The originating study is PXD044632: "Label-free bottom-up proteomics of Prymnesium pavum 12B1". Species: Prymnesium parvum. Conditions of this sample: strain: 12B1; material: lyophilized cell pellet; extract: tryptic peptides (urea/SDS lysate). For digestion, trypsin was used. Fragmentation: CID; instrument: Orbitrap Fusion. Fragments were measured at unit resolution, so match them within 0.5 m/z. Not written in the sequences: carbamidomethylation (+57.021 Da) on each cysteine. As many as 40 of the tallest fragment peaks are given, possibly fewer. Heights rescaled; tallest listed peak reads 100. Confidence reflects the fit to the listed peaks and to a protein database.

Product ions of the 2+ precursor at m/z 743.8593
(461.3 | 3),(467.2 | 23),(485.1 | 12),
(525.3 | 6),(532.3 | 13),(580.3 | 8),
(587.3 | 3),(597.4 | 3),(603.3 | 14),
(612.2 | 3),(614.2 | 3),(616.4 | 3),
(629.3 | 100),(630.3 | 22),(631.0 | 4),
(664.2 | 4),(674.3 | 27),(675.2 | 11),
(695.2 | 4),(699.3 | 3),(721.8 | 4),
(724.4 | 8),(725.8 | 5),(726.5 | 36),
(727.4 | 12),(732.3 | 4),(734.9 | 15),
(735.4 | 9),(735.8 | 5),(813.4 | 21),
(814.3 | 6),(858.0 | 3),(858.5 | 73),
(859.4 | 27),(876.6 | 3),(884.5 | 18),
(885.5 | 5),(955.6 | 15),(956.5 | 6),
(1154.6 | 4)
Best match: AEEAMAAALPAQDAK
Probability correct: 99%
Mods: none | Molecular formula: C62H103N17O23S | Mass error: -6.2 ppm | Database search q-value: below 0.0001 | From protein: CCR4-NOT transcription complex subunit 3 (AB1Y20_000584, A0AB34K8F4) | Location: 245-259 | Residues the ladder does not order: A1-M5, A8-L9, P10-A11, D13-K15
Fragment annotation:
461.3  y4+
532.3  y5+ or b5+
603.3  b6+
629.3  y6+
630.3  y6+ 13C
674.3  b7+
675.2  b7+ 13C
724.4  y7-H2O+
734.9  precursor-H2O++
813.4  y8+
814.3  y8+ 13C
858.5  b9+
859.4  b9+ 13C
884.5  y9+
885.5  y9+ 13C
955.6  y10+
956.5  y10+ 13C
1154.6  b12+